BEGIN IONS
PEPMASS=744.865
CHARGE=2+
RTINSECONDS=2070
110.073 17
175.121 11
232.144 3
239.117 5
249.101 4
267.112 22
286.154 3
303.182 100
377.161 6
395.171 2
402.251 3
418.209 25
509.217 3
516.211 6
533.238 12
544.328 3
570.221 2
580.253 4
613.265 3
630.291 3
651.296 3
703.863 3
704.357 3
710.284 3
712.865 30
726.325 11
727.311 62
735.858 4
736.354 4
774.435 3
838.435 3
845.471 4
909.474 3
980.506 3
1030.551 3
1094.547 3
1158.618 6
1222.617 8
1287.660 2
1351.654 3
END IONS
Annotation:
175.12: y1 +R
232.14: y2 +G
402.25: y4 +GI
544.33: y6 +AA
838.44: y8 +FM(ox)
909.47: y9 +A
980.51: y10 +A
1094.55: y11 +N
1222.62: y12 +Q
1351.65: y13 +E
267.11: b2 +HE
395.17: b3 +Q
509.22: b4 +N
580.25: b5 +A
651.30: b6 +A
774.44: y8-CH4SO
845.47: y9-CH4SO
1030.55: y11-CH4SO
1158.62: y12-CH4SO
1287.66: y13-CH4SO
249.10: b2-H2O
377.16: b3-H2O
239.12: a2
712.87: parent-CH4SO++
735.86: parent-H2O++
736.35: parent-NH3++
110.07: immonium H
ID: HEQNAAFM(ox)AAGIGR
Assignment confidence: high
Mods: oxidation on M8
Calculated mass: 1487.6939 Da
Cleavages seen: 10 of 13
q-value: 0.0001
Observed mass: 1487.715 Da

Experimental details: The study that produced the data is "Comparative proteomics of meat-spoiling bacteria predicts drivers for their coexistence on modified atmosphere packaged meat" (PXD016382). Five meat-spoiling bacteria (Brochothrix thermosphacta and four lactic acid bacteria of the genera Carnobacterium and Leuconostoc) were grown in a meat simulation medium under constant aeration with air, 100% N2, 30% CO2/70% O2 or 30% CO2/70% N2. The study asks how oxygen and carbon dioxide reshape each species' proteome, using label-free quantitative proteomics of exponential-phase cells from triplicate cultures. Proteins were proteolysed with trypsin. How were the spectra acquired? On Q Exactive HF-X, using HCD.